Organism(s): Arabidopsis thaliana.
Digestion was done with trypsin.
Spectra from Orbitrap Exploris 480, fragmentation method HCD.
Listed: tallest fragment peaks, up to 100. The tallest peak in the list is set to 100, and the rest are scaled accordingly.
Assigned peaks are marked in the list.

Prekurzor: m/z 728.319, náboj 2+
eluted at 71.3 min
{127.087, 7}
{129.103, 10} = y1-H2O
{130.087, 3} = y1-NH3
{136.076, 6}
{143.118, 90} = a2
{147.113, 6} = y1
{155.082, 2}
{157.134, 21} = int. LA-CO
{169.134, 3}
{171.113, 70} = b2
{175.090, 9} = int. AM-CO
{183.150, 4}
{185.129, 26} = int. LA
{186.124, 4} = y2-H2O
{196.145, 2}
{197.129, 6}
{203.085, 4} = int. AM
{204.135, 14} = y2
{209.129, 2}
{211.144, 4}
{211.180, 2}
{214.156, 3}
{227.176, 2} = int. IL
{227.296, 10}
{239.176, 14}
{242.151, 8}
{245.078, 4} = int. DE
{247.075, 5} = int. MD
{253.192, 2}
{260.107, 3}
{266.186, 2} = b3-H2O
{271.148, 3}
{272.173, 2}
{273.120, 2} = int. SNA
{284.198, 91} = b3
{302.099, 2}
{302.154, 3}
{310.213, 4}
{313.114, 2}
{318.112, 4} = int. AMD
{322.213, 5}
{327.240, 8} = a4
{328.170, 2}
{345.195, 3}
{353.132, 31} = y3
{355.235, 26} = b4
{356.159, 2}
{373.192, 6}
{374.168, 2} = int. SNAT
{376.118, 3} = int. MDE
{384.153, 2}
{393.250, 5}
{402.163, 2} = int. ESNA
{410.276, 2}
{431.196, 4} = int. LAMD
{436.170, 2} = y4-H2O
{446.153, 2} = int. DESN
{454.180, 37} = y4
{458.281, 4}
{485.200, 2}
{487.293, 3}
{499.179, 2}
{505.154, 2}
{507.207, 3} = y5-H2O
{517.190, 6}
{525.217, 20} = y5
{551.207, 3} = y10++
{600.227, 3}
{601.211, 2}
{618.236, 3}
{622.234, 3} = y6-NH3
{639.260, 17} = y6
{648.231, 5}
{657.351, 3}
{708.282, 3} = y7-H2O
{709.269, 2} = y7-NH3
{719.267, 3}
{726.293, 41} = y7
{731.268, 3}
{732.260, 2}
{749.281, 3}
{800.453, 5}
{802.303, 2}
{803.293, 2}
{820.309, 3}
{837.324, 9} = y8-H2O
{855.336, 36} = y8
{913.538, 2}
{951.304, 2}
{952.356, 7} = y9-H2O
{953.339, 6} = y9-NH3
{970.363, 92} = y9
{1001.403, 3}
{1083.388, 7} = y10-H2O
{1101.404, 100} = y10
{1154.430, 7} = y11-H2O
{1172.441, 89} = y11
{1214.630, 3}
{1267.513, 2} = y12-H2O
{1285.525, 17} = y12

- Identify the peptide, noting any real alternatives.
    GILAMDESNATC(+45.99)GK [99%]

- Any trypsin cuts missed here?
  Missed cleavages: none.

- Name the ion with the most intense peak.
  The ion at m/z 1101.404 is y10, corresponding to the last 10 residues (MDESNATCGK), charge 1+.

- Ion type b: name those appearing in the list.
  b2, b3 and b4.

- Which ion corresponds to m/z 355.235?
  The ion at m/z 355.235 is b4, corresponding to the first 4 residues (GILA), charge 1+.